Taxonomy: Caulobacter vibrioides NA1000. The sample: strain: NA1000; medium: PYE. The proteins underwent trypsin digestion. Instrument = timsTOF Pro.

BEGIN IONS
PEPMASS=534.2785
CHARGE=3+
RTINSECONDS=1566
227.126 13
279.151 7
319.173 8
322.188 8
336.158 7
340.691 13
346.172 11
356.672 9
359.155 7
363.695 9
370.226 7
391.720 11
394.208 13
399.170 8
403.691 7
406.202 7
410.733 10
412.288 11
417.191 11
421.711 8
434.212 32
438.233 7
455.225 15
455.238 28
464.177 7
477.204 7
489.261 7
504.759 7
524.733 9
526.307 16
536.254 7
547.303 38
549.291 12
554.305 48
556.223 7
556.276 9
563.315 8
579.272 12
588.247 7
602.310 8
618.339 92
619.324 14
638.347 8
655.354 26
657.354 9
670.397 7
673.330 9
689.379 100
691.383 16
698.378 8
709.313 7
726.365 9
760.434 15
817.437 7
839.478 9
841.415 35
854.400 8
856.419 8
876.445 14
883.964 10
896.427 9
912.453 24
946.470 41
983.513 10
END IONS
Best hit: SRPNVTADAAALC(+57.02)VR [firm]
Theoretical neutral mass: 1599.8151 Da
Precursor error: -0.9 ppm
Cleavages seen: 9 of 14
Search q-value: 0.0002
Organism: Caulobacter vibrioides
Precursor neutral mass: 1599.814 Da
Residues whose order the peaks leave open: S1-N4, C13-R15
Assigned peaks:
ion	m/z
b6-H2O^2	319.17
int TADA	359.16
b7^2	363.70
y3-NH3	417.19
y3	434.21
b4	455.24
a5	526.31
y4	547.30
b5	554.31
y5	618.34
b6	655.35
y6	689.38
b8	841.42
b9	912.45
y9	946.47